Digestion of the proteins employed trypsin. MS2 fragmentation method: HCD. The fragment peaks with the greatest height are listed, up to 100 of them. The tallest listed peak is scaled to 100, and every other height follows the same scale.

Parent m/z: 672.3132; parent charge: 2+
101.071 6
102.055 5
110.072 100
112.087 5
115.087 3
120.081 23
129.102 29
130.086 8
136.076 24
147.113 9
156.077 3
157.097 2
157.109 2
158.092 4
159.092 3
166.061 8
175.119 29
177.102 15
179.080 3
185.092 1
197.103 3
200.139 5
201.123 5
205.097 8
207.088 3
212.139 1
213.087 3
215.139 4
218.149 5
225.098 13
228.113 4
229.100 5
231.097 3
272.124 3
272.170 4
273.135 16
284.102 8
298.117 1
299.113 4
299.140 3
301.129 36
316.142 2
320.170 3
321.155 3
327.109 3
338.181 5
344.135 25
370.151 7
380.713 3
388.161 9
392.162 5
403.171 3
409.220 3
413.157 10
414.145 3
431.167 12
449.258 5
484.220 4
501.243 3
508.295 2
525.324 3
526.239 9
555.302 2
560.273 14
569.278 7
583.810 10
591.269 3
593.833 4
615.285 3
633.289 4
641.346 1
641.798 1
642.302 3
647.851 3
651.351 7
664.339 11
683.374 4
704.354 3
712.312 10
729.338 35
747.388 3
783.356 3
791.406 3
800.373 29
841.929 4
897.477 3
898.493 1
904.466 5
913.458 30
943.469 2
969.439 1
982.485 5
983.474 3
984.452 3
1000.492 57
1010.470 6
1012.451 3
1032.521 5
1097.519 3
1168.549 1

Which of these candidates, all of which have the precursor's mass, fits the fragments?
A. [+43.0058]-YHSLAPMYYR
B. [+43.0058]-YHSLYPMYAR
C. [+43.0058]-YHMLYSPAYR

Answer A: [+43.0058]-YHSLAPMYYR. Ion matches (b and y): 11 for A, 8 for B and 6 for C.

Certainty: 0.99
Ion assignments: 110.072 immonium H; 112.087 immonium R-NH3; 136.076 immonium Y; 157.109 y(1)-H2O; 158.092 y(1)-NH3; 175.119 y(1); 179.080 a(1); 197.103 internal HS-CO; 201.123 internal SL; 207.088 internal HS-H2O; 225.098 internal HS; 229.100 internal PM; 299.140 b(5)-H2O 2+; 316.142 a(2); 320.170 y(2)-H2O; 321.155 y(2)-NH3; 338.181 y(2); 344.135 b(2); 392.162 internal PMY; 403.171 a(3); 409.220 internal HSLA; 413.157 b(3)-H2O; 431.167 b(3); 484.220 y(3)-NH3; 501.243 y(3); 526.239 b(4)-H2O; 560.273 y(9)-H2O 2+; 569.278 y(9) 2+; 615.285 b(5); 712.312 y(5)-NH3; 729.338 y(5); 783.356 y(6)-NH3; 800.373 y(6); 913.458 y(7); 982.485 y(8)-H2O; 1000.492 y(8)